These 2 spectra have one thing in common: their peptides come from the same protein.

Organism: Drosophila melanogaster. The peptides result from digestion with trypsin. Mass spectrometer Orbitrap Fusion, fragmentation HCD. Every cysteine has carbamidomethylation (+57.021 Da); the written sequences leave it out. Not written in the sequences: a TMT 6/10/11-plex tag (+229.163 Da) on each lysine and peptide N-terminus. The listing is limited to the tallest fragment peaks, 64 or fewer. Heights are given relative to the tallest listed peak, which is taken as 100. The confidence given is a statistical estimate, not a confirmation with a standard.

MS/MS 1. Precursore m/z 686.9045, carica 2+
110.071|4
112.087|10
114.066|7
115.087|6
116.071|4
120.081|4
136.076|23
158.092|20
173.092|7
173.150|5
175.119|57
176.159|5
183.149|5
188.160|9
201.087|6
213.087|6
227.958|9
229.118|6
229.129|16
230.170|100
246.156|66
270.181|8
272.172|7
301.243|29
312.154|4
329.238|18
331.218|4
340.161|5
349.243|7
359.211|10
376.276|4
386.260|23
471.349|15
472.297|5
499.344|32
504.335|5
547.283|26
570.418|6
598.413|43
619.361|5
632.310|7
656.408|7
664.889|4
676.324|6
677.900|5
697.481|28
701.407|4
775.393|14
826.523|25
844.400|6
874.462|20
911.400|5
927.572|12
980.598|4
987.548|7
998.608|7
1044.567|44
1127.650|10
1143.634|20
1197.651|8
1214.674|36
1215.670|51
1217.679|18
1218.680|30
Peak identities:
- 175.119: y1
- 246.156: y2
- 547.283: y5
- 676.324: y6
- 775.393: y7
- 874.462: y8
- 987.548: y9
- 1044.567: y10
- 329.238: b1
- 386.260: b2
- 499.344: b3
- 598.413: b4
- 697.481: b5
- 826.523: b6
- 927.572: b7
- 998.608: b8
- 1127.650: b9
- 158.092: y1-NH3
- 229.129: y2-NH3
- 980.598: b8-H2O
- 301.243: a1
- 471.349: a3
- 570.418: a4
- 677.900: precursor-H2O²⁺
- 173.092: internal TA
- 201.087: internal AE
- 229.118: internal VE
- 270.181: internal GIV
- 112.087: imm. R-NH3
- 230.170: whole tag
First choice: VGIVVETAEAR
ID confidence: very high

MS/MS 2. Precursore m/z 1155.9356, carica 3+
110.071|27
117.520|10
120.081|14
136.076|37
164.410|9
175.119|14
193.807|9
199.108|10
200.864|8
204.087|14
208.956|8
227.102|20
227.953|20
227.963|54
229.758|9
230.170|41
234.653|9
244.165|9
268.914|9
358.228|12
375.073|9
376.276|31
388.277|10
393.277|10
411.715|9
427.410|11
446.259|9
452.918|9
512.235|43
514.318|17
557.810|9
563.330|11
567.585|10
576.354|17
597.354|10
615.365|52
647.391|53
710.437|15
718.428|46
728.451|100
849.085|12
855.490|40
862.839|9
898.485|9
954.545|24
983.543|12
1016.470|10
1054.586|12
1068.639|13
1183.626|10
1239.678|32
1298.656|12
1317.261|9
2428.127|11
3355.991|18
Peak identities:
- 376.276: y1
- 576.354: y3
- 647.391: y4
- 718.428: y5
- 855.490: y6
- 983.543: y7
- 1054.586: y8
- 1183.626: y9
- 1298.656: y10
- 358.228: b1
- 514.318: b3
- 615.365: b4
- 728.451: b5
- 954.545: b7
- 1239.678: b10
- 597.354: b4-H2O
- 710.437: b5-H2O
- 199.108: internal PE-CO
- 227.102: internal PE
- 512.235: internal PELGD
- 110.071: imm. H
- 120.081: imm. F
- 136.076: imm. Y
- 230.170: whole tag
First choice: QGVTLPELGDYATGIFYLDEAQHAAAEK
ID confidence: very high

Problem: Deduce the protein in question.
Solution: Glutamate synthase [NADH] (Glts, M9NFH8).